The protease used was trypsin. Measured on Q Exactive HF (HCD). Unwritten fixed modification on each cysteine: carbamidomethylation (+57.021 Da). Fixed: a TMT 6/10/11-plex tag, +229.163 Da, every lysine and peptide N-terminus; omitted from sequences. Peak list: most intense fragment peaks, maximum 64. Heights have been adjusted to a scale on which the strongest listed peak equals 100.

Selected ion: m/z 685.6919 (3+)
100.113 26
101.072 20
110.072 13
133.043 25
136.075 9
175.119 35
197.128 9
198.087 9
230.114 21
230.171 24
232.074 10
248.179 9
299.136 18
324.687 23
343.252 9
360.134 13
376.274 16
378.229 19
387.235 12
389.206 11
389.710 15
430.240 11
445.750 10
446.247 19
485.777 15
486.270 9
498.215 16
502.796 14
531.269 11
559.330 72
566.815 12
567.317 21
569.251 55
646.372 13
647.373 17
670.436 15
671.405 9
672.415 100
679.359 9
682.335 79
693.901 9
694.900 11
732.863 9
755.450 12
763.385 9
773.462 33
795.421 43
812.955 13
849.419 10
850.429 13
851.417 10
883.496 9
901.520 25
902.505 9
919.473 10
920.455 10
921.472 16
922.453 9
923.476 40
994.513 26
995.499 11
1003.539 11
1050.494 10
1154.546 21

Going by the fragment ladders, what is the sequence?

The precursor appears at m/z 685.6919 with charge 3+; its neutral mass is 2054.054 Da.

Stepping through the y ions from the C-terminus, beginning from water plus a proton (19.018):
y1 175.119: +156.101 = R
y3 498.215: +323.096 = possibly C(+57.02) + Y (order not shown)
y4 569.251: +71.036 = A
y5 682.335: +113.084 = L/I
y6 795.421: +113.086 = L/I
y7 923.476: +128.055 = Q
y8 994.513: +71.037 = A
y9 1154.546: +160.033 = C(+57.02)
Final y -> MH+: 900.52 = a gap, left open

Here is the b series, read from the N-terminus and starting from a proton (1.007):
b2 446.247: +445.240 = possibly D + T, or E + S, after taking off the terminal +229.16 (order not shown)
b3 559.330: +113.083 = L/I
b4 672.415: +113.085 = L/I
b5 773.462: +101.047 = T
b6 901.520: +128.058 = Q

Putting the steps together: [445.240 Da]LLTQCAQLLA[323.096 Da]R. This is not a full sequence. L stands for leucine or isoleucine, which have the same mass.

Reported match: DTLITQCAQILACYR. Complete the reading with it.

(tmt)-DT accounts for the 445.240 gap (calc. 445.238).
C(cam)Y accounts for the 323.096 gap (calc. 323.094).
Its calculated mass is 2054.049 Da, and the precursor gives 2054.054.

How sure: very strong
Peak annotations:
m/z 101.072: imm(Q)
m/z 133.043: imm(C(cam))
m/z 136.075: imm(Y)
m/z 175.119: y1+
m/z 230.114: int TQ
m/z 230.171: whole tag
m/z 232.074: int CA
m/z 360.134: int QCA
m/z 446.247: b2+
m/z 498.215: y3+
m/z 559.330: b3+
m/z 569.251: y4+
m/z 672.415: b4+
m/z 682.335: y5+
m/z 755.450: b5-H2O+
m/z 773.462: b5+
m/z 795.421: y6+
m/z 901.520: b6+
m/z 923.476: y7+
m/z 994.513: y8+
m/z 1154.546: y9+